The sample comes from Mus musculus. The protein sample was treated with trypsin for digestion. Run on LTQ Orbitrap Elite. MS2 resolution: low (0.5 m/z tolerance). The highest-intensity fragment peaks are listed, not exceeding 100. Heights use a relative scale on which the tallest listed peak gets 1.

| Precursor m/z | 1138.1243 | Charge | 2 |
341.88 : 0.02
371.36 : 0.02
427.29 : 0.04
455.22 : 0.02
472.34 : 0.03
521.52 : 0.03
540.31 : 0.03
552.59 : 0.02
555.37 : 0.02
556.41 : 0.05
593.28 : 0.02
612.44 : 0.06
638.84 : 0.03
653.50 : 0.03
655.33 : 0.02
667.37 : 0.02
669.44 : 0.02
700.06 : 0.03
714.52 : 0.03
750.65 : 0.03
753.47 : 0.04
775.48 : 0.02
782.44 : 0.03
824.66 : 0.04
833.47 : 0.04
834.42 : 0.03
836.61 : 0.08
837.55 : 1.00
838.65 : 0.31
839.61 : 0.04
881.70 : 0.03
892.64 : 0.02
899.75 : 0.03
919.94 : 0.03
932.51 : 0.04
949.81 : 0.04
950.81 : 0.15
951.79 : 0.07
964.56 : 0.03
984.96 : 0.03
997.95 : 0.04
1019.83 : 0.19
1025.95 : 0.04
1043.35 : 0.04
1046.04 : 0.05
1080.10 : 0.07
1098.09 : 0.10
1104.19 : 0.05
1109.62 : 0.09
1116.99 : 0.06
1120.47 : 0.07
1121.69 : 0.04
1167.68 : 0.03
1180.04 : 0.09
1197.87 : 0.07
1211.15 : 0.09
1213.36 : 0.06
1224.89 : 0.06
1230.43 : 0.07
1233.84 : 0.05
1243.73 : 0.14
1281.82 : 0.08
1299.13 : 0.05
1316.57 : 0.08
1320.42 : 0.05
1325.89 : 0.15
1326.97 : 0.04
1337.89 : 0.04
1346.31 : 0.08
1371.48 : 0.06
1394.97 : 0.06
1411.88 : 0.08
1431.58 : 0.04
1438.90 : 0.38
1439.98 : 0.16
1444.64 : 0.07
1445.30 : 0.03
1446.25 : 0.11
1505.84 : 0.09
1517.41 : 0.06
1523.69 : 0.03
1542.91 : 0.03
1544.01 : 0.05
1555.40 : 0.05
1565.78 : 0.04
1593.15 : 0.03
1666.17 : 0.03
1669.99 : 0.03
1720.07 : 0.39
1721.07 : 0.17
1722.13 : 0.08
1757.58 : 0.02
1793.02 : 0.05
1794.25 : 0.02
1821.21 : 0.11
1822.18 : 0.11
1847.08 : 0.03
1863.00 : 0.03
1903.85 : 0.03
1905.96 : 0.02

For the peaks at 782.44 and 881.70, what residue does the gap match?
The gap comes to 99.26. The residue that fits is valine (V), residue mass 99.07.

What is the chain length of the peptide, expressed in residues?
21 amino acid residues.

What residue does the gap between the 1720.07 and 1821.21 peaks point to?
The match is threonine (T): gap 101.14, residue mass 101.05.

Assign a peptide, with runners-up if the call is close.
ELVITPEVDLSEIPGAQISVR(+10) - 0.99

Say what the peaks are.
371.36  y3
556.41  b5
612.44  y5
653.50  b6
782.44  b7
837.55  y8
838.65  y8 isotope
881.70  b8
950.81  y9
951.79  y9 isotope
1109.62  b10
1325.89  b12
1326.97  b12 isotope
1394.97  y13
1438.90  b13
1439.98  b13 isotope
1593.15  b15
1720.07  y16
1721.07  y16 isotope
1821.21  y17
1822.18  y17 isotope

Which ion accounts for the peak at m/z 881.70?
The peak at m/z 881.70 is assigned to b8, which represents the first 8 residues (ELVITPEV), charge 1+.

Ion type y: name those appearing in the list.
y3, y5, y8, y9, y13, y16 and y17.